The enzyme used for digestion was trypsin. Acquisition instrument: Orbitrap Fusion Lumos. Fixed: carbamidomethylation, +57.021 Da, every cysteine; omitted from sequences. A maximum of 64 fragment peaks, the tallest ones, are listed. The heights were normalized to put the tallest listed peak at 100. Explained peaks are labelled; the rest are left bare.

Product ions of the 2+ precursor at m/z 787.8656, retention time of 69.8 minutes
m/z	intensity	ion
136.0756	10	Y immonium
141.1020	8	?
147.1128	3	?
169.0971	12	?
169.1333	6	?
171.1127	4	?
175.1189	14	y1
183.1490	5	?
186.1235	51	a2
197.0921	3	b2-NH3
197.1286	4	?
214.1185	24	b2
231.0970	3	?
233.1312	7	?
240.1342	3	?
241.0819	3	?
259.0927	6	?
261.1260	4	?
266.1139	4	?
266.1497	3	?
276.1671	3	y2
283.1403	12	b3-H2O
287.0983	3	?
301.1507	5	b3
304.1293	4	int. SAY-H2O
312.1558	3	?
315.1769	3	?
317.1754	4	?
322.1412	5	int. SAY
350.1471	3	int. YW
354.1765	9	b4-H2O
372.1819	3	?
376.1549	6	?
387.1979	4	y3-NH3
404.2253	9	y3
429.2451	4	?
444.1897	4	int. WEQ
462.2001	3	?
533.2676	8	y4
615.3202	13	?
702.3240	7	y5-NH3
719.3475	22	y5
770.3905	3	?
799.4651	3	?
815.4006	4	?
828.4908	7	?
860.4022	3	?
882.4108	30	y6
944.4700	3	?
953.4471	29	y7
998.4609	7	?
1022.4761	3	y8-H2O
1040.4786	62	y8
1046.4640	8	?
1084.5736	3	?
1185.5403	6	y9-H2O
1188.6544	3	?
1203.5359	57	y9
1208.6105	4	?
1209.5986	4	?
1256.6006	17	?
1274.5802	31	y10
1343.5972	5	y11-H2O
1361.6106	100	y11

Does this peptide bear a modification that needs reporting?
No, none to report.

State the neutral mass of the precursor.
Taking the proton mass 1.00728 off the m/z and then multiplying by 2 gives 1573.717 Da.

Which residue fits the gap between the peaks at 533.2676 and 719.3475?
The residue matching the gap of 186.0799 is tryptophan (W), residue mass 186.0793.

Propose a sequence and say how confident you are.
NVSAYSAYWEQTR - secure

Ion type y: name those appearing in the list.
y1, y2, y3, y4, y5, y6, y7, y8, y9, y10 and y11.

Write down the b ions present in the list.
b2 and b3.